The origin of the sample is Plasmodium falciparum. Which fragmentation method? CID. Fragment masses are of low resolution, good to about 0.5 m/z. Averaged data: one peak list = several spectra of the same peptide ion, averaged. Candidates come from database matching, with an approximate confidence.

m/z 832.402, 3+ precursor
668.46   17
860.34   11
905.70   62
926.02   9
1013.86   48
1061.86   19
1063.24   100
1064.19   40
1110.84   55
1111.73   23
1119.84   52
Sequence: SGILTTLS[+79.9663]SLSNDEHIKDIDEK 0.20; or SGILTTLSS[+79.9663]LSNDEHIKDIDEK 0.20; or SGILTTLSSLS[+79.9663]NDEHIKDIDEK 0.15
The peaks do not settle the modification site.
Explained peaks, assuming the first:
668.46   17 = b7-H2O
860.34   11 = y7
905.70   62 = y15++
926.02   9 = ?
1013.86   48 = ?
1061.86   19 = b20-H3PO4++
1063.24   100 = y18++
1064.19   40 = ?
1110.84   55 = b20++
1111.73   23 = ?
1119.84   52 = y19++